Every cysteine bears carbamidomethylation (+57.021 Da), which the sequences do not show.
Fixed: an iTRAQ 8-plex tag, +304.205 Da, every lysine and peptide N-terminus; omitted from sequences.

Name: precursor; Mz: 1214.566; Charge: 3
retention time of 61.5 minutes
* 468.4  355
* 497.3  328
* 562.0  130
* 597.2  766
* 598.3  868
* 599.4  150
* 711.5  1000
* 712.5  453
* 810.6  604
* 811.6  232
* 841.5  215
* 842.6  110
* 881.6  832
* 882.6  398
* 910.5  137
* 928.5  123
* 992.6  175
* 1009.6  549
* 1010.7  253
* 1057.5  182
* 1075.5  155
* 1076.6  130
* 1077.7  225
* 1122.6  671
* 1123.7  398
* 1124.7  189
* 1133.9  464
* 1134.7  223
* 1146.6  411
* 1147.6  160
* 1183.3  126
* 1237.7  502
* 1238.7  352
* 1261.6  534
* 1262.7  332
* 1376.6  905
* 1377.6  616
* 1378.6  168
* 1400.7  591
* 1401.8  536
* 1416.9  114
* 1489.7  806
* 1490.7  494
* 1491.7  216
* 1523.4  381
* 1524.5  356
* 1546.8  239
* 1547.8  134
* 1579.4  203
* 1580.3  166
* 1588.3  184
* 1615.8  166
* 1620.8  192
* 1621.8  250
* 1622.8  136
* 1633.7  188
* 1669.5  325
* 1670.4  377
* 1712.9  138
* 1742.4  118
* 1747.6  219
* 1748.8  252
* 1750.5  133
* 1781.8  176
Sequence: YEPFSFADDIGSNNCGYYDLQAVLTHQGR (secure)
Calculated monoisotopic mass: 3640.6836 Da | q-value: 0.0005 | Source protein: Ubiquitin carboxyl-terminal hydrolase (Usp14, Q5U2N2) | Neutral mass: 3640.676 Da | Order not fixed by the main ion series: P3-F4, N13-C15, G16-Y17, H26-R29
Explained peaks:
* 468.4  355 (b1)
* 497.3  328 (y4)
* 562.0  130 (y10(2+))
* 597.2  766 (b2)
* 598.3  868 (y5)
* 599.4  150 (y5 13C)
* 711.5  1000 (y6)
* 712.5  453 (y6 13C)
* 810.6  604 (y7)
* 811.6  232 (y7 13C)
* 841.5  215 (b4)
* 842.6  110 (b4 13C)
* 881.6  832 (y8)
* 882.6  398 (y8 13C)
* 910.5  137 (b5-18)
* 928.5  123 (b5)
* 992.6  175 (y9-17)
* 1009.6  549 (y9)
* 1010.7  253 (y9 13C)
* 1057.5  182 (b6-18)
* 1075.5  155 (b6)
* 1076.6  130 (b6 13C)
* 1077.7  225 (unknown)
* 1122.6  671 (y10)
* 1123.7  398 (y10 13C)
* 1124.7  189 (unknown)
* 1133.9  464 (y20(2+))
* 1134.7  223 (unknown)
* 1146.6  411 (b7)
* 1147.6  160 (b7 13C)
* 1183.3  126 (unknown)
* 1237.7  502 (y11)
* 1238.7  352 (y11 13C)
* 1261.6  534 (b8)
* 1262.7  332 (b8 13C)
* 1376.6  905 (b9)
* 1377.6  616 (b9 13C)
* 1378.6  168 (unknown)
* 1400.7  591 (y12)
* 1401.8  536 (y12 13C)
* 1416.9  114 (b22(2+))
* 1489.7  806 (b10)
* 1490.7  494 (b10 13C)
* 1491.7  216 (unknown)
* 1523.4  381 (y27(2+))
* 1524.5  356 (unknown)
* 1546.8  239 (b11)
* 1547.8  134 (b11 13C)
* 1579.4  203 (unknown)
* 1580.3  166 (unknown)
* 1588.3  184 (unknown)
* 1615.8  166 (b12-18)
* 1620.8  192 (y14)
* 1621.8  250 (unknown)
* 1622.8  136 (unknown)
* 1633.7  188 (b12)
* 1669.5  325 (unknown)
* 1670.4  377 (unknown)
* 1712.9  138 (unknown)
* 1742.4  118 (unknown)
* 1747.6  219 (unknown)
* 1748.8  252 (unknown)
* 1750.5  133 (unknown)
* 1781.8  176 (unknown)

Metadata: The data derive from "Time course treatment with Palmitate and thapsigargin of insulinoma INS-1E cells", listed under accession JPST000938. The sample comes from Rattus rattus. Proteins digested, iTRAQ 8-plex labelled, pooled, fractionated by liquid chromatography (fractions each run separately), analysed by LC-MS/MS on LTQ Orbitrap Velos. Recorded for this sample: material: INS-1E insulinoma cells; strain: INS-1E. Proteins were digested with trypsin. Acquired on LTQ Orbitrap Velos with CID. The fragment scans are low resolution (about ±0.5 m/z).